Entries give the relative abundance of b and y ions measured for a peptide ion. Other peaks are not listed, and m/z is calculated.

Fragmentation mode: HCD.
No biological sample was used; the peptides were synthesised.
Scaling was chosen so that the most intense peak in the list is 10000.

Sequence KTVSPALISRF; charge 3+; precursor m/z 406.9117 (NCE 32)
166.09 | 8496 y1
409.22 | 6382 y3
416.25 | 4290 b4
522.30 | 10000 y4
584.34 | 2827 b6
635.39 | 4094 y5
697.42 | 2074 b7
706.42 | 1209 y6

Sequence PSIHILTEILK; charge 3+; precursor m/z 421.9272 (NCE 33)
147.11 | 4902 y1
185.09 | 622 b2
187.14 | 189 y3++
218.12 | 1566 b4++
260.20 | 3237 y2
274.66 | 1595 b5++
298.18 | 511 b3
331.21 | 752 b6++
373.28 | 1665 y3
381.73 | 660 b7++
435.24 | 10000 b4
446.25 | 1949 b8++
483.80 | 4048 y8++
540.34 | 586 y9++
548.32 | 2800 b5
583.86 | 2344 y10++
603.37 | 6206 y5
661.40 | 724 b6
716.46 | 5908 y6
762.45 | 369 b7
829.54 | 1720 y7
891.49 | 2242 b8
966.60 | 548 y8
1004.58 | 371 b9

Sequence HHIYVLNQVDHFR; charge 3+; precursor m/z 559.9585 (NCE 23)
175.12 | 974 y1
230.13 | 872 y3++
275.13 | 4800 b2
287.64 | 382 y4++
322.19 | 700 y2
325.67 | 690 b5++
337.17 | 489 y5++
382.22 | 753 b6++
388.21 | 1205 b3
401.20 | 682 y6++
439.24 | 2203 b7++
458.23 | 2056 y7++
459.25 | 1434 y3
503.27 | 4050 b8++
514.77 | 1499 y8++
551.27 | 3406 b4
552.80 | 977 b9++
564.30 | 778 y9++
574.27 | 5874 y4
645.83 | 1797 y10++
650.34 | 3840 b5
673.34 | 3496 y5
678.84 | 467 b11++
702.38 | 10000 y11++
763.42 | 2362 b6
770.90 | 3279 y12++
801.40 | 1547 y6
877.47 | 1052 b7
915.44 | 1337 y7
1005.53 | 1030 b8
1028.53 | 389 y8
1219.62 | 361 b10

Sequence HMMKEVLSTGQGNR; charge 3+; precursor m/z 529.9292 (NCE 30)
175.12 | 745 y1
237.62 | 71 y4++
269.11 | 2170 b2
289.16 | 86 y2
316.66 | 453 y6++
329.15 | 829 b5++
346.18 | 1323 y3
360.18 | 113 y7++
378.68 | 1799 b6++
400.15 | 674 b3
435.22 | 1259 b7++
474.24 | 1388 y4
478.74 | 176 b8++
528.24 | 612 b4
531.26 | 5386 y5
632.31 | 4661 y6
657.28 | 970 b5
660.34 | 456 y12++
719.34 | 10000 y7
725.86 | 433 y13++
756.35 | 1218 b6
832.43 | 2698 y8
869.44 | 391 b7
931.50 | 692 y9
956.47 | 113 b8
1060.54 | 322 y10

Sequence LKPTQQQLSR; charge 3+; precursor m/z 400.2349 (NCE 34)
175.12 | 6465 y1
242.19 | 2424 b2
262.15 | 7192 y2
284.68 | 670 b5++
375.24 | 10000 y3
479.26 | 2783 y8++
503.29 | 6895 y4
543.31 | 1315 y9++
568.35 | 842 b5
631.35 | 5737 y5
696.40 | 526 b6
759.41 | 3330 y6
860.46 | 4380 y7
957.51 | 1174 y8

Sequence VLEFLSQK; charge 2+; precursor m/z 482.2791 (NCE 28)
147.11 | 370 y1
213.16 | 4229 b2
275.17 | 364 y2
342.20 | 630 b3
362.20 | 1458 y3
432.74 | 487 y7++
475.29 | 961 y4
489.27 | 172 b4
602.35 | 121 b5
622.36 | 2876 y5
751.40 | 10000 y6
864.48 | 2416 y7